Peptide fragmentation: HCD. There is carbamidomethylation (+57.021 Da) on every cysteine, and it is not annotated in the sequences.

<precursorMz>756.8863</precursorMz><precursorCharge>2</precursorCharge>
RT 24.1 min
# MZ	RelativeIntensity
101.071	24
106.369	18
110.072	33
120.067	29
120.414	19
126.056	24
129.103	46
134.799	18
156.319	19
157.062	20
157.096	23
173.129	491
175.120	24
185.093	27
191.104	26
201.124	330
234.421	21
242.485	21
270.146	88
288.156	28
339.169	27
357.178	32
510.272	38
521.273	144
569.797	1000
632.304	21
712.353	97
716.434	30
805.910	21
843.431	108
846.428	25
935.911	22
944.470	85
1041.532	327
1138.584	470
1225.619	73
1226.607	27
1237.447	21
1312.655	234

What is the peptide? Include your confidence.
TVSSPPTSPRPGSAAT (99%)

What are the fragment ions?
569.797 y12++
173.129 a2+
1138.584 y12+
201.124 b2+
1041.532 y11+
1312.655 y14+
521.273 y11++
843.431 y9+
270.146 b3-H2O+
944.470 y10+
1225.619 y13+
357.178 b4-H2O+
120.067 y1+
288.156 b3+
185.093 int(SP)
191.104 y2+
157.096 int(SP-CO)

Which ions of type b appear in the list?
b2 and b3.

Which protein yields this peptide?
Signal recognition particle subunit SRP72 (SRP72, O76094), residues 618 to 633.

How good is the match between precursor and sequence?
The m/z calculates to 756.8863, so the error is 0.0 ppm.

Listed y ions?
y1, y2, y9, y10, y11, y12, y13 and y14.